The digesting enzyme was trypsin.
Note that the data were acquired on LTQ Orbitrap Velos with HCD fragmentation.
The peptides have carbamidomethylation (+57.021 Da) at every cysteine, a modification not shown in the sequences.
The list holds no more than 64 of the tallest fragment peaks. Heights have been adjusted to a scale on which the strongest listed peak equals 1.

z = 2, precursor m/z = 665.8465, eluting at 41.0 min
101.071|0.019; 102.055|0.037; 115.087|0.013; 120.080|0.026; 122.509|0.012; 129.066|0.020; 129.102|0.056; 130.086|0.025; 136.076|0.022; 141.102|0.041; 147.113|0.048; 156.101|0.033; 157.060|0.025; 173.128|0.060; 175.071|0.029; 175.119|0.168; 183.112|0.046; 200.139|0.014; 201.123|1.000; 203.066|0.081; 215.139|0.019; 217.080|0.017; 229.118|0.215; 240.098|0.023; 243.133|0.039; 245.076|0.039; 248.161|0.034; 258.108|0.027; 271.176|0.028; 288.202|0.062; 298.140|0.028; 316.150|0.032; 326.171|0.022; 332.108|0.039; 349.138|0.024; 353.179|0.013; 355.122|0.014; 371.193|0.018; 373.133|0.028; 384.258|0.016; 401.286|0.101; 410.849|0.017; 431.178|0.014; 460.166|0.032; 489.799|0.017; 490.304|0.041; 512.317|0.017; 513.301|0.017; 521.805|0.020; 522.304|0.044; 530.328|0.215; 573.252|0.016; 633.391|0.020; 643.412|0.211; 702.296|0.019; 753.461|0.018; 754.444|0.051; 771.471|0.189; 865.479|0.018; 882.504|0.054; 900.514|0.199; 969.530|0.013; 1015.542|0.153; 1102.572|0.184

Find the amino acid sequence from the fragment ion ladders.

A precursor at m/z 665.8465 with charge 2+ means a neutral mass of 1329.678 Da.

y ladder as read from the C-terminus, with water plus a proton (19.018) as the base:
y1 175.119: +156.101 = R
y2 288.202: +113.083 = L/I
y3 401.286: +113.084 = L/I
y4 530.328: +129.042 = E
y5 643.412: +113.084 = L/I
y6 771.471: +128.059 = Q
y7 900.514: +129.043 = E
y8 1015.542: +115.028 = D
y9 1102.572: +87.030 = S
Final y -> MH+: 228.11 = a mass that would fit D + L/I, or E + V

The b ions, taken from the N-terminus, build up from a proton (1.007):
b2 229.118: +228.111 = a mass that would fit D + L/I, or E + V, or M + P
b3 316.150: +87.032 = S
b4 431.178: +115.028 = D

Putting the steps together: [228.111]SDEQLELLR. This is not a full sequence. L stands for leucine or isoleucine, which have the same mass.

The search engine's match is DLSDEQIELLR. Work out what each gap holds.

228.111 Da is DL, whose residues add up to 228.111.
The whole peptide comes to 1329.678 Da, against 1329.678 measured.

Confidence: near certain, 99%
Peak assignments: 175.119 y1, 288.202 y2, 401.286 y3, 530.328 y4, 643.412 y5, 771.471 y6, 900.514 y7, 1015.542 y8, 1102.572 y9, 229.118 b2, 316.150 b3, 431.178 b4, 271.176 y2-NH3, 384.258 y3-NH3, 512.317 y4-H2O, 513.301 y4-NH3, 753.461 y6-H2O, 754.444 y6-NH3, 882.504 y7-H2O, 298.140 b3-H2O, 201.123 a2, 175.071 SD-CO internal, 203.066 SD internal, 215.139 IE-CO internal, 217.080 DE-CO internal, 240.098 EQ-H2O internal, 243.133 IE internal, 245.076 DE internal, 258.108 EQ internal, 332.108 SDE internal, 353.179 EQI-H2O internal, 355.122 DEQ-H2O internal, 371.193 EQI internal, 373.133 DEQ internal, 460.166 SDEQ internal, 101.071 imm Q, 102.055 imm E